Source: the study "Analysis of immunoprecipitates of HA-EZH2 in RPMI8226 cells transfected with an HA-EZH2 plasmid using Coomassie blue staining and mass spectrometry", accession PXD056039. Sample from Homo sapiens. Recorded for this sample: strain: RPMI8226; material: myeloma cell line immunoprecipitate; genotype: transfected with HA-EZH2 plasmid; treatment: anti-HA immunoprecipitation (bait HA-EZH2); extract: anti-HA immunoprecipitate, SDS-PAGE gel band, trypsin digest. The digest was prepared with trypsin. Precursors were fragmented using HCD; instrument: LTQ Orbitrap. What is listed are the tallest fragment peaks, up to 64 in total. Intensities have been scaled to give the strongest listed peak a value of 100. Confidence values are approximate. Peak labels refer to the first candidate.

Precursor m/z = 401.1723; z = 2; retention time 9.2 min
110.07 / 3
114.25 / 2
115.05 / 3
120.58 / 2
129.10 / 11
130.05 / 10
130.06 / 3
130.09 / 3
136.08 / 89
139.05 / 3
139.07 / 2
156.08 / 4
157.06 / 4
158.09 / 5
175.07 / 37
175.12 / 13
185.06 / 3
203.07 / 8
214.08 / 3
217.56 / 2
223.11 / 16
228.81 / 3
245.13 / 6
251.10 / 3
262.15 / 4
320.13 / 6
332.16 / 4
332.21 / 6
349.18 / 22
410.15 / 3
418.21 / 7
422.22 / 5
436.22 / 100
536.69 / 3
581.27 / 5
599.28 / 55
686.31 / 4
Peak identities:
* 136.08 = imm Y
* 158.09 = y1-NH3
* 175.07 = a2
* 175.12 = y1
* 185.06 = b2-H2O
* 203.07 = b2
* 223.11 = SY-CO internal
* 245.13 = y2-NH3
* 251.10 = SY internal
* 262.15 = y2
* 332.16 = y3-NH3
* 349.18 = y3
* 418.21 = y4-H2O
* 436.22 = y4
* 581.27 = y5-H2O
* 599.28 = y5
* 686.31 = y6
Peptide: DSYSSSR - confident, 99%
Modifications: none; Formula: C31H48N10O15; Calculated mass: 800.3301 Da; Precursor mass error: -0.0 ppm; Share of listed intensity explained: 83%; Bonds covered: 6 of 6; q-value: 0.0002; Neutral mass: 800.330 Da; Order not fixed by the main ion series: none